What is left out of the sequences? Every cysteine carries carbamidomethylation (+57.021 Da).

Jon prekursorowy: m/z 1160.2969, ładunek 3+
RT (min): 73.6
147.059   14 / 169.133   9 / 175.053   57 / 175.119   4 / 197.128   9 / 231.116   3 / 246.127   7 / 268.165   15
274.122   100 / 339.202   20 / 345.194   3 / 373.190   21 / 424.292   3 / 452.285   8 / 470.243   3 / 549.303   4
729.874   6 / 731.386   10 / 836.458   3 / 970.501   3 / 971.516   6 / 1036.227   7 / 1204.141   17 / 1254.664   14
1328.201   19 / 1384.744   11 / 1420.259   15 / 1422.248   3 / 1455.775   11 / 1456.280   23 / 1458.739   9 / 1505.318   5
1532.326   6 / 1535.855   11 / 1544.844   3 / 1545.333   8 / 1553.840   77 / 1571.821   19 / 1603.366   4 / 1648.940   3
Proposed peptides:
* (carb)-MVVPVAALFTPLKERPDLPPIQYEPVLCSR (90%)
PTMs: carbamylation on the N-terminus
Chemical formula: C159H256N40O43S2
Monoisotopic mass: 3477.8516 Da
Intensity explained: 93%
Bonds covered: 15 of 29
Precursor neutral mass: 3477.869 Da
Assignments:
147.059   14 (a1) / 169.133   9 (VP-CO internal) / 175.053   57 (b1) / 175.119   4 (y1) / 197.128   9 (VP internal) / 231.116   3 (?) / 246.127   7 (a2) / 268.165   15 (PVA internal)
274.122   100 (b2) / 339.202   20 (PIQ internal) / 345.194   3 (a3) / 373.190   21 (b3) / 424.292   3 (?) / 452.285   8 (PVAAL internal) / 470.243   3 (b4) / 549.303   4 (?)
729.874   6 (y12²⁺) / 731.386   10 (y6) / 836.458   3 (?) / 970.501   3 (y16²⁺) / 971.516   6 (?) / 1036.227   7 (y27³⁺) / 1204.141   17 (y20²⁺) / 1254.664   14 (y21²⁺)
1328.201   19 (y22²⁺) / 1384.744   11 (y23²⁺) / 1420.259   15 (y24²⁺) / 1422.248   3 (?) / 1455.775   11 (y25²⁺) / 1456.280   23 (y25²⁺ iso1) / 1458.739   9 (y12) / 1505.318   5 (y26²⁺)
1532.326   6 (?) / 1535.855   11 (?) / 1544.844   3 (y27-H2O²⁺) / 1545.333   8 (y27-NH3²⁺) / 1553.840   77 (y27²⁺) / 1571.821   19 (y13) / 1603.366   4 (y28²⁺) / 1648.940   3 (?)

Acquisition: organism=Homo sapiens. Sample details: clinical group: histologically normal; time: fetal; material: testis; extract: basic reversed-phase peptide fractionation; method: basic reversed-phase fractionation, LTQ Orbitrap Elite; fraction: 03. The protease used was trypsin. Ions fragmented via HCD.